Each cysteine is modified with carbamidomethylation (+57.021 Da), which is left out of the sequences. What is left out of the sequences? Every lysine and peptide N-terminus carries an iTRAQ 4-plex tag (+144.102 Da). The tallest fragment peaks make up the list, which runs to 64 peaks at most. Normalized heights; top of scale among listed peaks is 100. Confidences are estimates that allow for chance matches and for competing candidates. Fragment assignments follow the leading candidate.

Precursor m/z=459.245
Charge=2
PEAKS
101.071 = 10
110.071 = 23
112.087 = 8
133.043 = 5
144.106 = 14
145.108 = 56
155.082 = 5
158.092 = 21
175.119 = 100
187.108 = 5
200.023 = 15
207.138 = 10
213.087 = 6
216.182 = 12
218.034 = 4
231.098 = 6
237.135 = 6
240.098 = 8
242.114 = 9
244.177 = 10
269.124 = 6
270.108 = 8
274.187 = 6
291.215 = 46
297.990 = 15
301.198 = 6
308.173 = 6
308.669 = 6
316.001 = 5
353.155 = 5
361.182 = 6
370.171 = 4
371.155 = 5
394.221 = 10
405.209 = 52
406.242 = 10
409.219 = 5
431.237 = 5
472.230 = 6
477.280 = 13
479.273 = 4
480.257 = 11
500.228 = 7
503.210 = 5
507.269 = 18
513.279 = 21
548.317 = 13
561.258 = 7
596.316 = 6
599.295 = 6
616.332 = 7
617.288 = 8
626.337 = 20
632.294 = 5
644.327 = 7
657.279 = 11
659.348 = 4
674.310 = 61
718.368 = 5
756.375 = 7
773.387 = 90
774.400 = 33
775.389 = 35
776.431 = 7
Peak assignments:
175.119	y1
405.209	y3
617.288	y5
674.310	y6
244.177	b1
301.198	b2
513.279	b4
158.092	y1-NH3
503.210	y4-NH3
657.279	y6-NH3
596.316	b5-H2O
216.182	a1
270.108	int(GPD)
371.155	int(GPDT)
112.087	immonium R-NH3
145.108	cleaved tag
Candidate peptides:
- VGPDTER	good
Monoisotopic mass: 916.4736 Da; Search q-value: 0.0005; Protein: Ubiquitin-like modifier-activating enzyme 1 (Uba1, Q02053)

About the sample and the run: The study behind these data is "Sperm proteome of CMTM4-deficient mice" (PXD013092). In terms of species, the sample is from Mus musculus. Sample conditions: material: sperm; itraq mix: Cmtm4 knockout and wild type. Enzymatic digestion was performed using trypsin. MS used: Q Exactive.